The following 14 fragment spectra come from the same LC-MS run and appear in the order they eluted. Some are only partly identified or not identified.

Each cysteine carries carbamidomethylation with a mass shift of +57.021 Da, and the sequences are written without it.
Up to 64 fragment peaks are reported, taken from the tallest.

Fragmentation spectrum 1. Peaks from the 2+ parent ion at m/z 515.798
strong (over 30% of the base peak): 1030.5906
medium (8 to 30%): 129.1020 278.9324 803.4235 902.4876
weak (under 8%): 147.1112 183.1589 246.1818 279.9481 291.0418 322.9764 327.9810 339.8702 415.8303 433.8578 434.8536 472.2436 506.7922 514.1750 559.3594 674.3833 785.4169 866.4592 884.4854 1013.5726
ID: KVEDQGKVK (confident)
Source protein: Bisphosphoglycerate mutase (BPGM, P07738)
Measured neutral mass: 1029.581 Da
Ions assigned: 129.10 -> y1-H2O | 147.11 -> y1 | 246.18 -> y2 | 472.24 -> b4 | 506.79 -> precursor-H2O++ | 559.36 -> y5 | 674.38 -> y6 | 785.42 -> b7 | 803.42 -> y7 | 866.46 -> b8-H2O | 884.49 -> b8 | 902.49 -> y8 | 1030.59 -> precursor

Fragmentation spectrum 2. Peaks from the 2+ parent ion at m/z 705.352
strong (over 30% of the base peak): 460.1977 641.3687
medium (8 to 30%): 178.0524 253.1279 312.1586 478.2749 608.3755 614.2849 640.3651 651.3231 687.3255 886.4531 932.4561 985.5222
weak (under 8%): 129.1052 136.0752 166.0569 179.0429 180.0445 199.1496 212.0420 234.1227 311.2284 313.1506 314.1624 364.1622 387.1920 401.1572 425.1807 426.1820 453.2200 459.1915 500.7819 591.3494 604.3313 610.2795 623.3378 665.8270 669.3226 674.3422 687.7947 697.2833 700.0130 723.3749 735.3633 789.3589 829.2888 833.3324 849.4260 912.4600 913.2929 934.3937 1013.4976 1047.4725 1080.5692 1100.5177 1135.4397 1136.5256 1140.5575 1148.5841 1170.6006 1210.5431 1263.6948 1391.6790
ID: NFYVDGHVPKPH (probable)
Source protein: Ferredoxin-2, mitochondrial (FDX2, Q6P4F2)
Measured neutral mass: 1408.689 Da
Ions assigned: 136.08 -> imm(Y) | 234.12 -> a2 | 253.13 -> y2 | 425.18 -> b3 | 478.27 -> y4 | 886.45 -> y8 | 985.52 -> y9 | 1140.56 -> b10-NH3 | 1148.58 -> y10

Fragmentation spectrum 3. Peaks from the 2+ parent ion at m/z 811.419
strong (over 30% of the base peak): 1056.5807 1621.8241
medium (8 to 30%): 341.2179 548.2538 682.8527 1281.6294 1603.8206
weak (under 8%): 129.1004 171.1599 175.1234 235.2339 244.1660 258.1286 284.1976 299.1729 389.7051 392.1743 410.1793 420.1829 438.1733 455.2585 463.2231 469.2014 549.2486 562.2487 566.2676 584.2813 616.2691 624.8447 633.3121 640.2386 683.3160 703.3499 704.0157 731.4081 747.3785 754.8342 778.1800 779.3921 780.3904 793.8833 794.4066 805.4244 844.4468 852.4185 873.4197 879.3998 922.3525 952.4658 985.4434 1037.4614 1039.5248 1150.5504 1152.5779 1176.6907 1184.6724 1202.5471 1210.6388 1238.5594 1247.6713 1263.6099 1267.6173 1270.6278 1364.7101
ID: EGNHKPIDYLNPPK (probable)
Source protein: Arginase-1 (ARG1, P05089)
Measured neutral mass: 1620.823 Da
Ions assigned: 244.17 -> y2 | 341.22 -> y3 | 410.18 -> a4 | 438.17 -> b4 | 455.26 -> y4 | 548.25 -> b5-H2O | 566.27 -> b5 | 731.41 -> y6 | 873.42 -> b8-H2O | 1037.46 -> b9-NH3 | 1056.58 -> y9 | 1150.55 -> b10-NH3 | 1184.67 -> y10 | 1263.61 -> b11-H2O | 1281.63 -> b11 | 1621.82 -> precursor

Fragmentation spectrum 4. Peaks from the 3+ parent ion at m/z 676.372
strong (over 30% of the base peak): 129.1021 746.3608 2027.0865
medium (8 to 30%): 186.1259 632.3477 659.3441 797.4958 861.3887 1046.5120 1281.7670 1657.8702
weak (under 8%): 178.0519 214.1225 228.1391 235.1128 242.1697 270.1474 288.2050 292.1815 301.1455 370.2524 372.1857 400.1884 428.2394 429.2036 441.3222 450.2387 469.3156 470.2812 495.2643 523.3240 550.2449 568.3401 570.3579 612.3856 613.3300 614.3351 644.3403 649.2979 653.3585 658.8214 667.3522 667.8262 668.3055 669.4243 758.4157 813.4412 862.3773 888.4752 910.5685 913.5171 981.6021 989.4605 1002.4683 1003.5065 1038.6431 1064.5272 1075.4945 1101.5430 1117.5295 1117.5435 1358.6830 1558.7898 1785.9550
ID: AGIKVTVAGLAGKDPVQCSR (confident)
Source protein: Parkinson disease protein 7 (PARK7, Q99497)
Measured neutral mass: 2026.094 Da
Ions assigned: 372.19 -> int AGKD | 469.32 -> b5 | 550.24 -> y4 | 570.36 -> b6 | 649.30 -> y5 | 669.42 -> b7 | 746.36 -> y6 | 797.50 -> b9 | 861.39 -> y7 | 910.57 -> b10 | 981.60 -> b11 | 1038.64 -> b12 | 1046.51 -> y9 | 1117.54 -> y10 | 1281.77 -> b14 | 1358.68 -> y13 | 1558.79 -> y15 | 1657.87 -> y16 | 1785.96 -> y17

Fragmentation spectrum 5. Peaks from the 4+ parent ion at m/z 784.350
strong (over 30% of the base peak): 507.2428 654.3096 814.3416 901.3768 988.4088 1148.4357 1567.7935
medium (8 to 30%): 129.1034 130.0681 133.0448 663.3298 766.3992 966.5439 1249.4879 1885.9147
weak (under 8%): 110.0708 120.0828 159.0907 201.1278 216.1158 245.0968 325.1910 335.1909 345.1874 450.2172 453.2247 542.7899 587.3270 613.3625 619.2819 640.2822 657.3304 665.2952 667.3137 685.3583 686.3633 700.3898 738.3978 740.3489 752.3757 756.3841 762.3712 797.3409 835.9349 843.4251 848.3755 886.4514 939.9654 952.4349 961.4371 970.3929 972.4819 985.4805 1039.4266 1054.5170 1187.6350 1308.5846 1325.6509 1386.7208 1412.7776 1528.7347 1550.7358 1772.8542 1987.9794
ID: LPM(+15.99)PNLKDELHHSGWNTCSSCFGDSTK (probable)
Source protein: Methanethiol oxidase (SELENBP1, Q13228)
Measured neutral mass: 3133.371 Da
Ions assigned: 110.07 -> imm(H) | 120.08 -> imm(F) | 129.10 -> y1-H2O | 133.04 -> imm(C(cam)) | 159.09 -> imm(W) | 245.10 -> int PM(+15.99) | 335.19 -> y3 | 450.22 -> y4 | 507.24 -> y5 | 654.31 -> y6 | 756.38 -> b13-NH3++ | 814.34 -> y7 | 901.38 -> y8 | 970.39 -> y9-H2O | 985.48 -> b17-NH3++ | 988.41 -> y9 | 1054.52 -> b9 | 1148.44 -> y10 | 1249.49 -> y11 | 1528.73 -> b13 | 1567.79 -> b14-H2O | 1885.91 -> b16

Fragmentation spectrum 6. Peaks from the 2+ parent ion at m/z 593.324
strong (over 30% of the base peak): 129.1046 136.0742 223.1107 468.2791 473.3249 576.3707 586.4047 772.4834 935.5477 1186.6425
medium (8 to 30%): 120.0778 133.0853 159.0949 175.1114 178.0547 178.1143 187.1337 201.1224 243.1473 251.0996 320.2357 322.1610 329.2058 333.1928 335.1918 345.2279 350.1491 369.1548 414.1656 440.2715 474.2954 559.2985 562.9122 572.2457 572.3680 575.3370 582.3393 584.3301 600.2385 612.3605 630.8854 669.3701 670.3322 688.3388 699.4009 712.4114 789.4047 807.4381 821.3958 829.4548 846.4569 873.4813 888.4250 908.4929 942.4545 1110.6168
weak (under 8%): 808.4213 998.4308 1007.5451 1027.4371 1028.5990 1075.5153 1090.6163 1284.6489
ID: SYYWIGIRK (probable)
Measured neutral mass: 1184.633 Da
Ions assigned: 136.07 -> imm(Y) | 223.11 -> a2 | 251.10 -> b2 | 350.15 -> int YW | 414.17 -> b3 | 468.28 -> y7++ | 473.32 -> y4 | 584.33 -> precursor-H2O++ | 586.40 -> y5 | 600.24 -> b4 | 772.48 -> y6 | 935.55 -> y7

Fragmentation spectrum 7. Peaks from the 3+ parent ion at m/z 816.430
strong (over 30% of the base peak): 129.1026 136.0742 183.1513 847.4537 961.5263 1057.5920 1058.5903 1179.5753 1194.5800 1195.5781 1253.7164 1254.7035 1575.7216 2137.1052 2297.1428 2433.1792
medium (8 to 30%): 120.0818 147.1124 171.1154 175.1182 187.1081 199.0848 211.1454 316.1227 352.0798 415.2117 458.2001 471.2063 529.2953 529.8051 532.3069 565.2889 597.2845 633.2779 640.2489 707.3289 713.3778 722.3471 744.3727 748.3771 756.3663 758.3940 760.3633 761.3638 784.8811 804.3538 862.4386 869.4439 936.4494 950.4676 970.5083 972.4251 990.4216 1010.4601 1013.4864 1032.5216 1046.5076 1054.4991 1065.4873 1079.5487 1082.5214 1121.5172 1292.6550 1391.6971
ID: YPQENKGTYIPVPIVSELQSGK (probable)
Source protein: Coagulation factor XIII A chain (F13A1, P00488)
Measured neutral mass: 2446.268 Da
Ions assigned: 129.10 -> y1-H2O | 136.07 -> imm(Y) | 147.11 -> y1 | 187.11 -> y2-NH3 | 529.30 -> y10++ | 532.31 -> y5 | 744.37 -> b13++ | 748.38 -> y7 | 760.36 -> b6 | 847.45 -> y8 | 1057.59 -> y10 | 1058.59 -> y10 13C | 1194.58 -> b10 | 1195.58 -> b10 13C | 1253.72 -> y12

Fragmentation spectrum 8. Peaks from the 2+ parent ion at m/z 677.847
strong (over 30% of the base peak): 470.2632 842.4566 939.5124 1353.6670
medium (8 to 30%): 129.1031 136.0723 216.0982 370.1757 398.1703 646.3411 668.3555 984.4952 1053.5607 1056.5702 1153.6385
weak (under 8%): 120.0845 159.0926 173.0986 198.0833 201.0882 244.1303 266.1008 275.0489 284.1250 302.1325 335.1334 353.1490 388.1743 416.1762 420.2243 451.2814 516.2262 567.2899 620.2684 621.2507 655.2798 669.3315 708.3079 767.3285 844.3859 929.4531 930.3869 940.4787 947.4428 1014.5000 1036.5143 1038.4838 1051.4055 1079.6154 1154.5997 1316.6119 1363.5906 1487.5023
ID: EATNPPVIQEEK (probable)
Measured neutral mass: 1353.679 Da
Ions assigned: 129.10 -> y1-H2O | 201.09 -> b2 | 216.10 -> int TN | 284.13 -> b3-H2O | 302.13 -> b3 | 388.17 -> y3-NH3 | 398.17 -> b4-H2O | 416.18 -> b4 | 470.26 -> y8++ | 516.23 -> y4-NH3 | 646.34 -> y5 | 669.33 -> precursor-NH3++ | 842.46 -> y7 | 939.51 -> y8 | 1036.51 -> y9-NH3 | 1053.56 -> y9 | 1154.60 -> y10

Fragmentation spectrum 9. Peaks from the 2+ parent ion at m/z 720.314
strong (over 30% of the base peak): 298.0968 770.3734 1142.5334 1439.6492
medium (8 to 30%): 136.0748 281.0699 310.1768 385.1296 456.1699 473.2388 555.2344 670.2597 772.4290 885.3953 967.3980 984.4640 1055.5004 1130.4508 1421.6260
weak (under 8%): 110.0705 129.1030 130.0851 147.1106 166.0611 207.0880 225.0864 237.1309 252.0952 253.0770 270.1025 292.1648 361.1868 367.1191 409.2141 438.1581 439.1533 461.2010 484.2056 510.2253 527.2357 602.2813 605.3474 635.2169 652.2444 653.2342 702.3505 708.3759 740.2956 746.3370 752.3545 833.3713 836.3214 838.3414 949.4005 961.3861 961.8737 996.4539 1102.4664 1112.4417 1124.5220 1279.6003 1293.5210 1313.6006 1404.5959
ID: CHSAVDPAEYYK (confident)
Source protein: Mucin-2 (MUC2, Q02817)
Measured neutral mass: 1438.613 Da
Ions assigned: 110.07 -> imm(H) | 129.10 -> y1-H2O | 130.09 -> y1-NH3 | 136.07 -> imm(Y) | 147.11 -> y1 | 270.10 -> a2 | 292.16 -> y2-H2O | 298.10 -> b2 | 310.18 -> y2 | 367.12 -> b3-H2O | 385.13 -> b3 | 438.16 -> b4-H2O | 456.17 -> b4 | 461.20 -> int PAEY | 473.24 -> y3 | 484.21 -> b9++ | 527.24 -> a5 | 555.23 -> b5 | 602.28 -> y4 | 652.24 -> b6-H2O | 670.26 -> b6 | 752.35 -> y6-H2O | 770.37 -> y6 | 838.34 -> b8 | 885.40 -> y7 | 967.40 -> b9 | 984.46 -> y8 | 1055.50 -> y9 | 1102.47 -> a10 | 1112.44 -> b10-H2O | 1124.52 -> y10-H2O | 1130.45 -> b10 | 1142.53 -> y10 | 1279.60 -> y11 | 1293.52 -> b11

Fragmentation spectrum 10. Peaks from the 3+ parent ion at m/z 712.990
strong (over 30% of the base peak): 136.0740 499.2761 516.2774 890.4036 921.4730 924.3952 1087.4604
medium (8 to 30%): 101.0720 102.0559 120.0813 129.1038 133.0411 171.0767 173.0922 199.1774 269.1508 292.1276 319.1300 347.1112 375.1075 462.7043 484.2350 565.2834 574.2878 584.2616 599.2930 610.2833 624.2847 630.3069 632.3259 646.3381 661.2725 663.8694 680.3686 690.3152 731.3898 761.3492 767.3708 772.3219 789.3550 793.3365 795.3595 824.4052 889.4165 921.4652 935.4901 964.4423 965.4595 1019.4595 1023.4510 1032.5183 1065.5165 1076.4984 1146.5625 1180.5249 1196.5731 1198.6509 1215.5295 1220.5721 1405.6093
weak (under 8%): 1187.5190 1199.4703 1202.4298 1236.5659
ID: TTCRCPLTQERPCDTGGK (possible)
Measured neutral mass: 2135.948 Da
Ions assigned: 101.07 -> imm(Q) | 102.06 -> imm(E) | 129.10 -> y1-H2O | 173.09 -> y4-NH3++ | 319.13 -> y6++ | 624.28 -> b10++ | 889.42 -> b7 | 890.40 -> y8 | 1019.46 -> y9

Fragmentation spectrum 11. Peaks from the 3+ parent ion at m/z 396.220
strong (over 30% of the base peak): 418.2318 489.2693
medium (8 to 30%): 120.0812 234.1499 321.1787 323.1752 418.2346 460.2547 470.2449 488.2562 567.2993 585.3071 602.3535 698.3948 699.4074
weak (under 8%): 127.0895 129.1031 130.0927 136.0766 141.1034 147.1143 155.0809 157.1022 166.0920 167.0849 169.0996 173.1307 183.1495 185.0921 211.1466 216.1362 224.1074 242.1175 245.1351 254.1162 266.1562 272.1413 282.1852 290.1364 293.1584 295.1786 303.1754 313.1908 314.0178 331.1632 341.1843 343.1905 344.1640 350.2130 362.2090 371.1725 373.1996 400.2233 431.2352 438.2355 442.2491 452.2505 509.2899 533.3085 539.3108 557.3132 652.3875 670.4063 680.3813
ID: GPSVFPLAPSSK (confident)
Measured neutral mass: 1185.638 Da
Ions assigned: 120.08 -> imm(F) | 127.09 -> a2 | 129.10 -> y1-H2O | 141.10 -> int AP-CO | 147.11 -> y1 | 155.08 -> b2 | 169.10 -> int AP | 183.15 -> int PL-CO | 185.09 -> int PS | 211.15 -> int PL | 216.14 -> y2-H2O | 224.11 -> b3-H2O | 242.12 -> b3 | 245.14 -> y5++ | 282.19 -> int PLA | 313.19 -> a4 | 321.18 -> y3 | 323.18 -> b4-H2O | 341.18 -> b4 | 400.22 -> y4-H2O | 418.23 -> y4 | 460.25 -> a5 | 470.24 -> b5-H2O | 488.26 -> b5 | 489.27 -> y5 | 557.31 -> a6 | 567.30 -> b6-H2O | 585.31 -> b6 | 602.35 -> y6 | 680.38 -> b7-H2O | 698.39 -> b7 | 699.41 -> y7

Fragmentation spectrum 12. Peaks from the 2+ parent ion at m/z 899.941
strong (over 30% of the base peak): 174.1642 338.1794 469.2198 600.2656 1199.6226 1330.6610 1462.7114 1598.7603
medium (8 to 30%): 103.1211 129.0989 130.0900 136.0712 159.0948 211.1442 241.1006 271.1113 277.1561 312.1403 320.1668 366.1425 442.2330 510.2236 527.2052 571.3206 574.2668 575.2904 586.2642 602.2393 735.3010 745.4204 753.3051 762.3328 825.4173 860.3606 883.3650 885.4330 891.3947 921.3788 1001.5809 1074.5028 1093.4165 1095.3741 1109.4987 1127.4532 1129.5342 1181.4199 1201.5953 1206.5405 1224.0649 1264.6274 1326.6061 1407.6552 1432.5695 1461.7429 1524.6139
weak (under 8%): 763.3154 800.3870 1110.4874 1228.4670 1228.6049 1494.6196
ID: IPCNDYIRNLAMYR (probable)
Measured neutral mass: 1797.867 Da
Ions assigned: 211.14 -> b2 | 338.18 -> y2 | 469.22 -> y3 | 763.32 -> b6 | 1199.62 -> y9 | 1330.66 -> b11

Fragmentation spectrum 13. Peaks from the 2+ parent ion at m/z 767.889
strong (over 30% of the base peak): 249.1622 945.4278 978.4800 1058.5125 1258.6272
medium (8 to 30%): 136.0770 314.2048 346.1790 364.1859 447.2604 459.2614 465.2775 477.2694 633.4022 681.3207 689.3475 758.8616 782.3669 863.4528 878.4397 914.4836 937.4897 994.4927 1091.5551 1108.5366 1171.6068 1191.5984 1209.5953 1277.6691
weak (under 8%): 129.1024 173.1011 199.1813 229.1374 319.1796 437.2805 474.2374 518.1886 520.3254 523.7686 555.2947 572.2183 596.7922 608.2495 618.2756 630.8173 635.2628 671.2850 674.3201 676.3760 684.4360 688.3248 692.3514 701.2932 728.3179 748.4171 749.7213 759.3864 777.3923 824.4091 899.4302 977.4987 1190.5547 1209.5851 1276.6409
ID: YISLIYTNYEAGK (confident)
Source protein: Glutathione S-transferase P (GSTP1, P09211)
Measured neutral mass: 1533.763 Da
Ions assigned: 129.10 -> y1-H2O | 136.08 -> imm(Y) | 249.16 -> a2 | 314.20 -> int ISL | 346.18 -> b3-H2O | 364.19 -> b3 | 459.26 -> b4-H2O | 477.27 -> b4 | 681.32 -> y6 | 782.37 -> y7 | 945.43 -> y8 | 1058.51 -> y9 | 1171.61 -> y10 | 1258.63 -> y11

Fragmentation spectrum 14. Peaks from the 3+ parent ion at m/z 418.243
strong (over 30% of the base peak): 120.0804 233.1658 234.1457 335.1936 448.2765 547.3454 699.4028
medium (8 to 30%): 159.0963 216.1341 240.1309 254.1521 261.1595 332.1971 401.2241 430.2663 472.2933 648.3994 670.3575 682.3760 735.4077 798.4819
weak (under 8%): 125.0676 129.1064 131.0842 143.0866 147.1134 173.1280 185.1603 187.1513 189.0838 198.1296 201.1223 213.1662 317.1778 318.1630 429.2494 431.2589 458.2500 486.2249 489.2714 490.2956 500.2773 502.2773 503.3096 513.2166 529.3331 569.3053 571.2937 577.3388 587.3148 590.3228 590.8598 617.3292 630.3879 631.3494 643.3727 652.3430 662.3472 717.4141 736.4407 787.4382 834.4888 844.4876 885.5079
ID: FLASVSTVLTSK (confident)
Source protein: Hemoglobin subunit alpha (HBA1, P69905)
Measured neutral mass: 1251.707 Da
Ions assigned: 120.08 -> imm(F) | 147.11 -> y1 | 159.10 -> y3-H2O++ | 173.13 -> int TV-CO | 201.12 -> int TV | 216.13 -> y2-H2O | 233.17 -> a2 | 234.15 -> y2 | 261.16 -> b2 | 317.18 -> y3-H2O | 318.16 -> y3-NH3 | 332.20 -> b3 | 335.19 -> y3 | 401.22 -> b4-H2O | 430.27 -> y4-H2O | 448.28 -> y4 | 529.33 -> y5-H2O | 547.35 -> y5 | 587.31 -> b6-H2O | 630.39 -> y6-H2O | 648.40 -> y6 | 717.41 -> y7-H2O | 787.44 -> b8-H2O | 834.49 -> y8

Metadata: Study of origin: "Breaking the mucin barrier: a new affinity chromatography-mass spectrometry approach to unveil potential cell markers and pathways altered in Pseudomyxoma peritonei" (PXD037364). Organisms in this study: Homo sapiens and Trypanosoma cruzi cruzi. The peptides come from proteins digested with trypsin. Data acquired on TripleTOF 6600.